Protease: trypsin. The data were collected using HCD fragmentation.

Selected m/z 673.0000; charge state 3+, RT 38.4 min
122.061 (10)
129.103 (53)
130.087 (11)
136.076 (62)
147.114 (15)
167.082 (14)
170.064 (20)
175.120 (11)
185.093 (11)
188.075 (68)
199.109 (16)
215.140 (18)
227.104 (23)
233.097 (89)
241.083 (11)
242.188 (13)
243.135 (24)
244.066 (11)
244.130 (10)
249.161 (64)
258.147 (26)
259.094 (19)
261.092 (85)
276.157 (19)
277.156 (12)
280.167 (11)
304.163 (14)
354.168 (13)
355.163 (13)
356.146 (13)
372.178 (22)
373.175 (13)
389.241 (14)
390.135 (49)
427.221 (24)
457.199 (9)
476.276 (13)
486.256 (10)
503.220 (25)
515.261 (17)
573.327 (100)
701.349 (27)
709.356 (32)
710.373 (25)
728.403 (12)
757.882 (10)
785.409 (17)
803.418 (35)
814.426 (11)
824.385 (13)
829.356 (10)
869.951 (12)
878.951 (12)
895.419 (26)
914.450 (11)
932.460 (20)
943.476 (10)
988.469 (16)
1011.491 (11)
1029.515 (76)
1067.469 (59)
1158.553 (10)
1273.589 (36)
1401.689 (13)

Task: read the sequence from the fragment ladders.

Taking the precursor at m/z 673.0000 with its charge of 3+, we get a neutral mass of 2015.978 Da.

y series from the C-terminal end, starting value H2O + H+ (19.018):
y1 147.114: +128.096 = K
y2 276.157: +129.043 = E
y3 389.241: +113.084 = L/I
y4 476.276: +87.035 = S
y5 573.327: +97.051 = P
y7 803.418: +230.091 = possibly E + T, or M + V (order not shown)
y8 932.460: +129.042 = E
y9 1029.515: +97.055 = P
y10 1158.553: +129.038 = E
y11 1273.589: +115.036 = tentatively D
y12 1401.689: +128.100 = K
Spacing between the final y ion and MH+: 615.30 = a gap that this step does not resolve

With a proton (1.007) as the starting point, the b ladder from the N-terminus reads:
b2 261.092: +260.085 = possibly E + M (order not shown)
b3 390.135: +129.043 = E
b4 503.220: +113.085 = L/I
b ion 988.469: +485.249 = a gap that this step does not resolve

Joining the ladders at b 503.220 and y 1401.689: 113.08 = L/I

Putting the steps together: [260.085]ELLK[115.036]EPE[230.091]PSLEK. This is not a full sequence. I and L are not distinguished.

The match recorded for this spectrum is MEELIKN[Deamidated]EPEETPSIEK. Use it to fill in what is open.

The gap of 260.085 is ME, calculated 260.083.
The gap of 115.036 is N[Deamidated], calculated 115.027.
The gap of 230.091 is ET, calculated 230.090.
Calculated mass 2015.961 Da; observed 2015.978 Da.

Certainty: almost certain
Interpreted peaks:
129.10	y1-H2O+
130.09	y1-NH3+
147.11	y1+
167.08	internal-PS-H2O
185.09	internal-PS
199.11	internal-TP
215.14	internal-EL-CO
227.10	internal-EP
233.10	a2+
241.08	internal-EE-H2O
242.19	internal-IK
243.14	internal-EL
244.13	internal-KN[Deamidated]
258.15	y2-H2O+
259.09	internal-EE
261.09	b2+
276.16	y2+
354.17	internal-EEL-H2O
355.16	internal-KN[Deamidated]E-H2O
356.15	internal-EPE
372.18	internal-EEL
373.18	internal-KN[Deamidated]E
389.24	y3+
390.14	b3+
427.22	internal-PSIE
457.20	internal-PEET
476.28	y4+
486.26	internal-IKN[Deamidated]E
503.22	b4+
515.26	y9++
573.33	y5+
701.35	y12++
757.88	y13++
785.41	y7-H2O+
803.42	y7+
814.43	y14++
869.95	y15-H2O++
878.95	y15++
914.45	y8-H2O+
932.46	y8+
943.48	y16++
988.47	b8+
1029.52	y9+
1158.55	y10+
1273.59	y11+
1401.69	y12+